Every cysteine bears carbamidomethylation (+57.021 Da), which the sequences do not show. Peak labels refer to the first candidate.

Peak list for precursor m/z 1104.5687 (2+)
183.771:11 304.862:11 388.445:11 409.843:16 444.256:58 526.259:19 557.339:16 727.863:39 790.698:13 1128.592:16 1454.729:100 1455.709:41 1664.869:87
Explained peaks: {"y4+": 444.26, "b7-H2O+": 526.26, "y5+": 557.34, "y14++": 727.86, "y11+": 1128.59, "y14+": 1454.73, "y16+": 1664.87}
Ranking:
  GSAAGSLPIPNDAGNTVEIPATR, probability 60%
  something unlisted, probability 40%
Observed mass: 2207.123 Da

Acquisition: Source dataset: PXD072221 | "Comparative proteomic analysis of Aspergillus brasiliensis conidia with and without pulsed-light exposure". Organism of origin: Aspergillus brasiliensis CBS 101740. Sample details: strain: CBS 101740; material: conidia; treatment: untreated control; dose: 0 J/cm2. The digesting enzyme was trypsin. Mass spectrometer: Q Exactive HF.